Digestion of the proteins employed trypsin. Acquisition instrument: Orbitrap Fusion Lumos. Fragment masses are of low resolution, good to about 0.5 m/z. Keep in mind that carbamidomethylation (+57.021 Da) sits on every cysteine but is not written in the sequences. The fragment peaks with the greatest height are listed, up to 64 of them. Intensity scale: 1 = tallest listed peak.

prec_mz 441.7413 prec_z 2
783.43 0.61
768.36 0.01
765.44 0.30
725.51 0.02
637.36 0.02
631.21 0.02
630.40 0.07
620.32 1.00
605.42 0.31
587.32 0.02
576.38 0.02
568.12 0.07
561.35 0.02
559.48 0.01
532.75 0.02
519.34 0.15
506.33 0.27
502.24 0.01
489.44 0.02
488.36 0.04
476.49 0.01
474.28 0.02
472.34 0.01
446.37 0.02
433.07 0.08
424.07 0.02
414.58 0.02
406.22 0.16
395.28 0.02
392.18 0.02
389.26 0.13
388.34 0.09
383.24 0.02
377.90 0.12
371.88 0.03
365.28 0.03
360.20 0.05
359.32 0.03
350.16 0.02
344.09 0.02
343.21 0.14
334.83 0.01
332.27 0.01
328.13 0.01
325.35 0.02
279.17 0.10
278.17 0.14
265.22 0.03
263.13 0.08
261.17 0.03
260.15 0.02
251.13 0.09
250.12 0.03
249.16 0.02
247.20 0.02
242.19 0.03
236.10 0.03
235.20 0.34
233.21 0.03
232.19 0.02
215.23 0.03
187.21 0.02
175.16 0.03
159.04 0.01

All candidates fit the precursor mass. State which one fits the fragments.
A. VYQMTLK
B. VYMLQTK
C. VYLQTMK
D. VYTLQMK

Candidate D, VYTLQMK. Tally of matched b and y ions: 5 for A, 5 for B, 6 for C and 9 for D.

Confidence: 0.99
Peak assignments: 235.20 a2 | 261.17 y2-NH3 | 263.13 b2 | 278.17 y2 | 389.26 y3-NH3 | 406.22 y3 | 519.34 y4 | 605.42 b5 | 620.32 y5 | 765.44 y6-H2O | 783.43 y6